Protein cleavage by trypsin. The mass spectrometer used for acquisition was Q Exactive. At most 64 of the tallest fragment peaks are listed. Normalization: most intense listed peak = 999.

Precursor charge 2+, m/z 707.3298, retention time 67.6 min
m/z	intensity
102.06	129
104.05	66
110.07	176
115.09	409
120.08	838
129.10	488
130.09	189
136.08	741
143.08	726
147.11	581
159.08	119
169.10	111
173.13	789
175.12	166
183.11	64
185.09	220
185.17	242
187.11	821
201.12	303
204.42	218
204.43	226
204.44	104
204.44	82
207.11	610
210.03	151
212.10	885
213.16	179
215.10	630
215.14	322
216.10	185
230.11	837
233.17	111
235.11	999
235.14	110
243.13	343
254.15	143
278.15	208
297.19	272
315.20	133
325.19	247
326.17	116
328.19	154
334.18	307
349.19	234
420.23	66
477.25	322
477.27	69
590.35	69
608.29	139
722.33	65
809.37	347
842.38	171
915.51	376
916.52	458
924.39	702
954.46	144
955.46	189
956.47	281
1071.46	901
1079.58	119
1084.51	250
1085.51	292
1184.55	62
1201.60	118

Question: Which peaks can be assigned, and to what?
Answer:
- y(1) +K, 147.11
- y(2) +M, 278.15
- y(3) +A, 349.19
- y(4) +A, 420.23
- y(5) +G, 477.25
- y(6) +M, 608.29
- y(7) +N, 722.33
- y(8) +S, 809.37
- y(9) +D, 924.39
- y(10) +F, 1071.46
- y(11) +L, 1184.55
- b(2) +AA, 143.08
- b(3) +S, 230.11
- y(1)-H2O, 129.10
- y(1)-NH3, 130.09
- b(3)-H2O, 212.10
- b(4)-H2O, 325.19
- a(2), 115.09
- imm. M, 104.05
- imm. F, 120.08

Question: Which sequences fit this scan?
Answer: AASLFDSNMGAAMK
Assignment confidence: confident